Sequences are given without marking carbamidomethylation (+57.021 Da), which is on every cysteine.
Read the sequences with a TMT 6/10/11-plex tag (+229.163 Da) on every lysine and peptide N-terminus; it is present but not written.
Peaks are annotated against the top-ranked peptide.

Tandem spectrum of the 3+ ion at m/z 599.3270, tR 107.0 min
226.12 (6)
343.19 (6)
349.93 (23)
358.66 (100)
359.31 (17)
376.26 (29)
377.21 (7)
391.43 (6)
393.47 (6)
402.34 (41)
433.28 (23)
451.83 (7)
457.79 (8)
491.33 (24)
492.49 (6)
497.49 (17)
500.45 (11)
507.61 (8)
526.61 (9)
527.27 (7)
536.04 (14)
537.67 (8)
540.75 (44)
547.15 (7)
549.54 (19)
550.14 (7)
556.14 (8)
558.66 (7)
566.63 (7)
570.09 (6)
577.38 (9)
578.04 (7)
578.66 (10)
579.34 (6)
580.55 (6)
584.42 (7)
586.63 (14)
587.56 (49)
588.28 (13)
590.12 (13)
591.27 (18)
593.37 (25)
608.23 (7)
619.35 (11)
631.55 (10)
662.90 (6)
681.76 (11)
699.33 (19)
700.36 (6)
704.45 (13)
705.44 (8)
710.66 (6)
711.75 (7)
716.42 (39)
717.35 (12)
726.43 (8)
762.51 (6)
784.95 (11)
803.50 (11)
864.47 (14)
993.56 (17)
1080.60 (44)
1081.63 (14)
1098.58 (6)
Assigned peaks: 358.66: y4^2+, 376.26: y1, 377.21: y1 isotope, 402.34: y5^2+, 457.79: y6-H2O^2+, 491.33: y2, 492.49: y2 isotope, 497.49: b6^2+, 540.75: b7^2+, 591.27: b3, 593.37: p-H2O^3+, 619.35: y3, 699.33: y4-NH3, 700.36: y4-NH3 isotope, 704.45: b4, 716.42: y4, 717.35: y4 isotope, 803.50: y5, 864.47: b5, 993.56: b6, 1080.60: b7, 1081.63: b7 isotope
Proposed sequence: YVVLCESPQDK (prob. 0.99)
Modified residues: only the fixed ones
Chemical formula: C74[13C]8H132N16[15N]2O24S
Mass error: +0.0 ppm
Matched intensity: 54%
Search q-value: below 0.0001
Protein: TBC1 domain family member 15 (TBC1D15, Q8TC07)
Organism: Homo sapiens
Observed mass: 1794.959 Da

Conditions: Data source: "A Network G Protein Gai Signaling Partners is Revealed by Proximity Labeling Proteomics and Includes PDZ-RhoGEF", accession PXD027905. Material from Homo sapiens was analysed. The peptides come from proteins digested with trypsin. The mass spectrometer used was Orbitrap Fusion, with CID as the fragmentation method. Fragments were measured at unit resolution, so match them within 0.5 m/z.